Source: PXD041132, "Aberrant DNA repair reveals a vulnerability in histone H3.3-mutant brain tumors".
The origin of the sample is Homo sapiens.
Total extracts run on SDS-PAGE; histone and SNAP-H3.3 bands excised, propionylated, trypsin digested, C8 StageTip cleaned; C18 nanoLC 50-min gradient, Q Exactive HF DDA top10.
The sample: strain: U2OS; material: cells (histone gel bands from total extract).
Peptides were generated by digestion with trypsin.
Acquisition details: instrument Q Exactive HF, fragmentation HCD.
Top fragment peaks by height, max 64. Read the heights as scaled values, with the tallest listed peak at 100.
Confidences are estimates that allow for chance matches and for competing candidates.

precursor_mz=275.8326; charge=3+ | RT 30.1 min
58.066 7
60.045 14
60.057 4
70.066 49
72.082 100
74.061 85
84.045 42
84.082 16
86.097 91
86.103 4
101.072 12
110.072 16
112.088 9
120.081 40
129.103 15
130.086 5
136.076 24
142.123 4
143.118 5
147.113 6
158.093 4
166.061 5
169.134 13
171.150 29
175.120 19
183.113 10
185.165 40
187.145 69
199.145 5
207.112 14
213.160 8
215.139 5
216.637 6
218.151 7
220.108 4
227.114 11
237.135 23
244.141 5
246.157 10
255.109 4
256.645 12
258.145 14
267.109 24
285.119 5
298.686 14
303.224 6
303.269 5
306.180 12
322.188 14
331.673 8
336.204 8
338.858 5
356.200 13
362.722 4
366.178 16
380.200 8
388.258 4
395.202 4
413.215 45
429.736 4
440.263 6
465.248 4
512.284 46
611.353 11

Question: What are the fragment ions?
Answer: 72.082 = Imm-V, 86.097 = Imm-L/I, 74.061 = y1^2, 187.145 = a2, 512.284 = y4, 413.215 = y3, 84.045 = Imm-E-H2O, 185.165 = LV-CO internal, 171.150 = VV-CO internal, 267.109 = HE internal, 237.135 = VH internal, 84.082 = Imm-K-NH3, 110.072 = Imm-H, 366.178 = VHE internal, 129.103 = y1-H2O, 258.145 = y2-H2O, 207.112 = y3^2, 306.180 = y5^2, 256.645 = y4^2, 611.353 = y5, 336.204 = VVH internal, 213.160 = LV internal, 147.113 = y1, 215.139 = b2, 130.086 = y1-NH3, 199.145 = VV internal, 362.722 = y6^2, 395.202 = y3-H2O, 465.248 = VVHE internal

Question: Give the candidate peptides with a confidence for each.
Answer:
#1 TLVVHEK 0.99

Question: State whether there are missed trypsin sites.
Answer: No, none.

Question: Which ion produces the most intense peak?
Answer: m/z 72.082 represents Imm-V, namely the immonium ion of valine.